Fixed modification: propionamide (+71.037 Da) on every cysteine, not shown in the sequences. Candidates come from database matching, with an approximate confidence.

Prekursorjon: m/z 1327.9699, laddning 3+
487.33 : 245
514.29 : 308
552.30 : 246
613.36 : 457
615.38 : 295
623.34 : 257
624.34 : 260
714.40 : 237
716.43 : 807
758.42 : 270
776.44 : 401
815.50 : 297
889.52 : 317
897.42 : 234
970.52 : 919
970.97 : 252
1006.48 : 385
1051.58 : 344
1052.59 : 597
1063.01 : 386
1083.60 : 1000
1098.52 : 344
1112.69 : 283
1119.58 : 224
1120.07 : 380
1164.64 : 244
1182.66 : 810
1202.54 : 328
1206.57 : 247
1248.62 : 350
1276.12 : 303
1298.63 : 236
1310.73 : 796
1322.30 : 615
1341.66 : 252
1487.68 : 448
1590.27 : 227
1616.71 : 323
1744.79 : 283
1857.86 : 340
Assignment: EFYHEVHRPSHFLNFALLQEGEVYSADREDLYA
Confidence in the match: 0.90
Modifications: none; Formula: C182H257N47O55; Monoisotopic mass: 3980.8758 Da; Mass error: +3.0 ppm; Intensity explained: 31%; Bond coverage: 9 of 32; From protein: Pre-mRNA-processing-splicing factor 8 (PRPF8, Q6P2Q9); Protein positions: 2303-2335; Observed mass: 3980.888 Da; Order not fixed by the main ion series: E1-R8, P9-N14, G21-V23, Y24-A33
Annotated peaks:
mz,ion
897.42,b14++
970.97,b15++
1006.48,b16++
1063.01,b17++
1098.52,b8+
1119.58,b18++
1120.07,b18++ 13C
1202.54,y10+
1322.30,prec-NH3+++
1341.66,y23-H2O++
1487.68,y13+
1616.71,y14+
1744.79,y15+
1857.86,y16+

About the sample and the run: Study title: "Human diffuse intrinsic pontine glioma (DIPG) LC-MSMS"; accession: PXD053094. In terms of species, the sample is from Homo sapiens. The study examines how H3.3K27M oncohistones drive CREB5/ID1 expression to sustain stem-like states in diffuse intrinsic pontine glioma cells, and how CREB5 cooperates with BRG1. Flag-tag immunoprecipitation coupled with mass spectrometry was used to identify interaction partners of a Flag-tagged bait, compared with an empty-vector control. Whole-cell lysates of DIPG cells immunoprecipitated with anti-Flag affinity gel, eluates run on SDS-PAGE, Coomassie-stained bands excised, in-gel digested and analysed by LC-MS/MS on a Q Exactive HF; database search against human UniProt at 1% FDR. Sample conditions: material: anti-Flag immunoprecipitate from whole-cell lysate; extract: Flag affinity pull-down, SDS-PAGE gel bands. The sample was digested using trypsin. Acquisition details: instrument Q Exactive HF, fragmentation HCD.